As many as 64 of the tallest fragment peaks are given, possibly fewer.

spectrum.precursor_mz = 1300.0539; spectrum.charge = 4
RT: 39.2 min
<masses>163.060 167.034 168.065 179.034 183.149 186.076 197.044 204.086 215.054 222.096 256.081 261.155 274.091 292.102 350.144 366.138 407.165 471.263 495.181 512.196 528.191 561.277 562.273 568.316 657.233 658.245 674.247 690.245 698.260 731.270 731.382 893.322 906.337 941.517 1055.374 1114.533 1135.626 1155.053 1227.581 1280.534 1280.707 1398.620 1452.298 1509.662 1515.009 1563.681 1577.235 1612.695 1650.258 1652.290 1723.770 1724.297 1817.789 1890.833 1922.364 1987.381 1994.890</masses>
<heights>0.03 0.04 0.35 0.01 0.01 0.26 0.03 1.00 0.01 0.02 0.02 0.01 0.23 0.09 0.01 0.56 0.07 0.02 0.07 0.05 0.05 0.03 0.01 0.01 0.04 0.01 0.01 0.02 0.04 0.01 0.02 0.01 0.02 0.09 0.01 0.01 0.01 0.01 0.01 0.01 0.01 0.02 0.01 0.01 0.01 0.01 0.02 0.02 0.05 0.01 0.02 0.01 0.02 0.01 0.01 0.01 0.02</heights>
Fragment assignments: nothing assigned
Hits: unassigned

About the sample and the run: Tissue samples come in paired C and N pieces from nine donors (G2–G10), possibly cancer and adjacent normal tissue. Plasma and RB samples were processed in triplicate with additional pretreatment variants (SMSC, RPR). Proteins were digested with trypsin. Precursors were fragmented using HCD.